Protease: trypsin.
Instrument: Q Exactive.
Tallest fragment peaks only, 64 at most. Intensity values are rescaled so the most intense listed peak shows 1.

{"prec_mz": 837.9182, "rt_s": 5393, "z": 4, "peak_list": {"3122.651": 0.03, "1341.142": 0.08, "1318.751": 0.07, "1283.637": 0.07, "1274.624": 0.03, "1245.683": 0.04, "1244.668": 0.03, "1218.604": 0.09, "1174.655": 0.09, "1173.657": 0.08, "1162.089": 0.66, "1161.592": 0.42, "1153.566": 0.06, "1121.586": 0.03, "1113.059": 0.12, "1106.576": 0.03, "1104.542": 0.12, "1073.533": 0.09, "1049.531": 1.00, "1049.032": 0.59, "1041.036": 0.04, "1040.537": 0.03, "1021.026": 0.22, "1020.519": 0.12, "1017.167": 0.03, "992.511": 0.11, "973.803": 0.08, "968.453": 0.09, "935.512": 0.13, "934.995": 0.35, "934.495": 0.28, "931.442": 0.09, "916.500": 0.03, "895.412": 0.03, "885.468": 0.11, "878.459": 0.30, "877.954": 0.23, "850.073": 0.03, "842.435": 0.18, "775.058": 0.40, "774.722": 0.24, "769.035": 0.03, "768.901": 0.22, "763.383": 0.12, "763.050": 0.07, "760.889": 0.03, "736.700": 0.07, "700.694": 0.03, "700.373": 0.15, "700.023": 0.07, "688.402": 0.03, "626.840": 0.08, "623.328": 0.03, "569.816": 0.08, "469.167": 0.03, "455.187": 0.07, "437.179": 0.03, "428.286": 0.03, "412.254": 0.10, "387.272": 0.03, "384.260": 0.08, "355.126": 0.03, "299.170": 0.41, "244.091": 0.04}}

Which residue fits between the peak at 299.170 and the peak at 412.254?
Subtraction gives 113.084, which matches the residue mass of leucine or isoleucine (L/I) (113.084).

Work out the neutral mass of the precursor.
3347.644 Da, where the mass equals 4 times (m/z − 1.00728).

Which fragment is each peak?
ion	m/z
y3 +VIR	387.272
y8	885.468
y10(2+) +PR	569.816
y11(2+) +N	626.840
y12(2+) +F	700.373
y13(2+) +H	768.901
y14(2+) +F	842.435
y15(2+) +A	877.954
y16(2+) +I	934.495
y16(3+)	623.328
y18(2+) +GD	1020.519
y19(2+) +G	1049.032
y20(2+) +Q	1113.059
y21(2+) +P	1161.592
y21(3+)	774.722
y24(2+) +DED	1341.142
b3 +AIN	299.170
b4 +L	412.254
y20-NH3(2+)	1104.542
y23-H2O(2+)	1274.624
b8-NH3	895.412
a4	384.260
int. QD	244.091
int. PQGGD	455.187
y21(3+)+i	775.058
y15(2+)+i	878.459
y16(2+)+i	934.995
y18(2+)+i	1021.026
y19(2+)+i	1049.531
y21(2+)+i	1162.089

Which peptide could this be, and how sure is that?
1. AINLQQDEDPQGGDIAFHFNPRPSQGEVIR (high, 99%)

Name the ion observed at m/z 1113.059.
The signal at m/z 1113.059 corresponds to y20(2+), namely the last 20 residues (QGGDIAFHFNPRPSQGEVIR), charge 2+.

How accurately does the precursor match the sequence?
The calculated m/z is 837.9144, so the error is +4.6 ppm.